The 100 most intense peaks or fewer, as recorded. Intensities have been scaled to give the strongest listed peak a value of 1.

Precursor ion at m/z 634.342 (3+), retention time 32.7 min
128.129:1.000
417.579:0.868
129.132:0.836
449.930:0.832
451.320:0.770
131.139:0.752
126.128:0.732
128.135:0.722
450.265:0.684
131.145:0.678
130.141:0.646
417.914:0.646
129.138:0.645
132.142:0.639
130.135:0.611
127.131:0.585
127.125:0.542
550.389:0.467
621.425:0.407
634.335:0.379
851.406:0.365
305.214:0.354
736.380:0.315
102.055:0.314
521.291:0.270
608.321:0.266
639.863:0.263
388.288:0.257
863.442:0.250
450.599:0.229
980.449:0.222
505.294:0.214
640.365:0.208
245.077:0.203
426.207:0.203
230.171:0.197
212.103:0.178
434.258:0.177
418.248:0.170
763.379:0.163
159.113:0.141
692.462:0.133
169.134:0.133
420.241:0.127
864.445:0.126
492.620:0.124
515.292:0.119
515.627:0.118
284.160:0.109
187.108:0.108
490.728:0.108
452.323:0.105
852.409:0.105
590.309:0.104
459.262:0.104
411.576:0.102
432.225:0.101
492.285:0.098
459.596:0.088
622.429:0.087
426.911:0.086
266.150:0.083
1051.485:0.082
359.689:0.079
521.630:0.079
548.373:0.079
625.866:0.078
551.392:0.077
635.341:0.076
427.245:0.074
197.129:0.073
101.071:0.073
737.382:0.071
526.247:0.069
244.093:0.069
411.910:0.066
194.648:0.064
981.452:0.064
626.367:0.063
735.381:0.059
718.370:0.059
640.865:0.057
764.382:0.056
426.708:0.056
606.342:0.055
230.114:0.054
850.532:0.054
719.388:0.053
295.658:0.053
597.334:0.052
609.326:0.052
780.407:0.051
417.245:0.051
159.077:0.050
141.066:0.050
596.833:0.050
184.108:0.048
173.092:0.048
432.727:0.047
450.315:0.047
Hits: {"(tmtpro)-DTSQDEAGTAAVK(tmtpro)": "99%"}
Modified residues: a TMTpro tag on the N-terminus and a TMTpro tag on K13
Formula: C67[13C]14H135N17[15N]4O30
Share of listed intensity explained: 59%
Cleavages seen: 11 of 12
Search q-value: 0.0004
Fragment matches: y1 = 451.320, y2 = 550.389, y3 = 621.425, y4 = 692.462, y6 = 850.532, b1 = 420.241, b2 = 521.291, b3 = 608.321, b4 = 736.380, b5 = 851.406, b6 = 980.449, b7 = 1051.485, b3-18 = 590.309, b4-18 = 718.370, int. AGT-18 = 212.103, int. AGT = 230.114, immonium Q = 101.071, immonium E = 102.055, intact tag = 305.214, tag reporter = 126.128, tag reporter = 127.125, tag reporter = 127.131, tag reporter = 128.129, tag reporter = 128.135, tag reporter = 129.132, tag reporter = 129.138, tag reporter = 130.135, tag reporter = 130.141, tag reporter = 131.139, tag reporter = 131.145, tag reporter = 132.142, y1 iso1 = 452.323, y2 iso1 = 551.392, b3 iso1 = 609.326, y3 iso1 = 622.429, b4 iso1 = 737.382, b5 iso1 = 852.409, b6 iso1 = 981.452

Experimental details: The biological material was derived from Arabidopsis thaliana. Conditions of this sample: material: seedlings; medium: MS solid medium. Peptides were produced with trypsin as the protease. Instrument used: Q Exactive HF. Fragmentation used: HCD.